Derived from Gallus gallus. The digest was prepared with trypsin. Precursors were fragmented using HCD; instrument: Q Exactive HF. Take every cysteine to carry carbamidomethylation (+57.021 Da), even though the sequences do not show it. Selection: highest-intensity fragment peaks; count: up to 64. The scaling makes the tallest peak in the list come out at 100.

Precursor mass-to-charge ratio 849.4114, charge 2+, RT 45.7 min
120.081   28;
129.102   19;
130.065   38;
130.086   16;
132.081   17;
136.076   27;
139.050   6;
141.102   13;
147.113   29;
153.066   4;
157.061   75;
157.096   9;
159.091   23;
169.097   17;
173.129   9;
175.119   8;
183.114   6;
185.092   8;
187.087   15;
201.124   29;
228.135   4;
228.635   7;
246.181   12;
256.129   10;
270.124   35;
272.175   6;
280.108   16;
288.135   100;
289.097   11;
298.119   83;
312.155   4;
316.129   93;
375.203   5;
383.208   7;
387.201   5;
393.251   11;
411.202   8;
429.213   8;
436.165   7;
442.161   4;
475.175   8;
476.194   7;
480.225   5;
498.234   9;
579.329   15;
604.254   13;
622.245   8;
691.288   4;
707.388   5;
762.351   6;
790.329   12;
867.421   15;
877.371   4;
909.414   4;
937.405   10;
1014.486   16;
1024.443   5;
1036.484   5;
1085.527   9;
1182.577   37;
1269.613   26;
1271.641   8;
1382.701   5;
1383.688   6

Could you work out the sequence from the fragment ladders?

The precursor sits at m/z 849.4114 with charge 2+, so the neutral mass is 1696.808 Da.

Take water plus a proton (19.018) as the start and read the y series from the C-terminus:
y1 147.113: +128.095 = K
y2 246.181: +99.068 = V
y3 393.251: +147.070 = F
y4 579.329: +186.078 = W
y5 707.388: +128.059 = Q
y6 867.421: +160.033 = C(+57.02)
y7 1014.486: +147.065 = F
y8 1085.527: +71.041 = A
y9 1182.577: +97.050 = P
y10 1269.613: +87.036 = S
y11 1382.701: +113.088 = L/I
Interval from the last y ion to the full peptide (MH+): 315.11 = a gap consistent with E + W

b ions read from the N-terminal end; the starting point is a proton (1.007):
b2 316.129: +315.122 = a gap consistent with E + W
b3 429.213: +113.084 = L/I

So far the sequence reads <315.122>LSPAFCQWFVK, with masses in place of the unread parts. L is written for L/I.

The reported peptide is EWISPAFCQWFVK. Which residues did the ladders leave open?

Gap 315.122 -> EW (315.122)
The whole peptide comes to 1696.807 Da, against 1696.808 measured.

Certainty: 99%
Explained peaks:
a2	288.135
b2	316.129
b2-H2O	298.119
y9	1182.577
IS internal	201.124
y1	147.113
Imm-F	120.081
y10	1269.613
Imm-W	159.091
y1-H2O	129.102
PA internal	169.097
y7	1014.486
y1-NH3	130.086
y4	579.329
y6	867.421
PA-CO internal	141.102
PAFCQ internal	604.254
y2	246.181
y3	393.251
CQ internal	289.097
SPA internal	256.129
IS-CO internal	173.129
SP-CO internal	157.096
y8	1085.527
b4-H2O	498.234
b3	429.213
SP internal	185.092
FCQW internal	622.245
CQW internal	475.175
b3-H2O	411.202
PAFC internal	476.194
FCQ internal	436.165
IS-H2O internal	183.114
y11	1382.701
y5	707.388
WIS internal	387.201